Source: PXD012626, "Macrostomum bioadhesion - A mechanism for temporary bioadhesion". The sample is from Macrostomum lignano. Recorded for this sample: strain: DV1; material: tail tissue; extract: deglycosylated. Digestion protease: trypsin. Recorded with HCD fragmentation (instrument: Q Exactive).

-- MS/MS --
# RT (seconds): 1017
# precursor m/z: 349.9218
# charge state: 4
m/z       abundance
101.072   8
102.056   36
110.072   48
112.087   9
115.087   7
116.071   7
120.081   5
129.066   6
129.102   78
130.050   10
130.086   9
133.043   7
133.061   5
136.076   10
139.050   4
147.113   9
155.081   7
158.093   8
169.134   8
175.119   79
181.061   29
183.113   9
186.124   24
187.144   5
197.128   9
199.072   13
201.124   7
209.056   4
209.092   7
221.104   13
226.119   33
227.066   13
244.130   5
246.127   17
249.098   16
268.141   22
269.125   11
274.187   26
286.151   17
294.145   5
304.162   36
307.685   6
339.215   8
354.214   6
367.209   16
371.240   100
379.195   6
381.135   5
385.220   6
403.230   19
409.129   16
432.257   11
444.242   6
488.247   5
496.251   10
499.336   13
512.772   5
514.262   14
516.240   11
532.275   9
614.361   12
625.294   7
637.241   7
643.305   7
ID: EDQHC(+57.02)IDKPVR, probability 99%
Modified residues: carbamidomethylation on C5; Molecular formula: C57H93N19O20S; Share of listed intensity explained: 41%; Taxon: Macrostomum lignano; Peptide ends: one end was not made by the enzyme; Stretches of unproven order: E1-Q3, C5-I6
Labelled peaks:
m/z 175.119: y1+
m/z 274.187: y2+
m/z 371.240: y3+
m/z 186.124: y3++
m/z 499.336: y4+
m/z 614.361: y5+
m/z 307.685: y5++
m/z 444.242: y7++
m/z 512.772: y8++
m/z 158.093: y1-NH3+
m/z 354.214: y3-NH3+
m/z 227.066: b2-H2O+
m/z 102.056: a1+
m/z 101.072: imm. Q
m/z 110.072: imm. H
m/z 112.087: imm. R-NH3
m/z 133.043: imm. C(cam)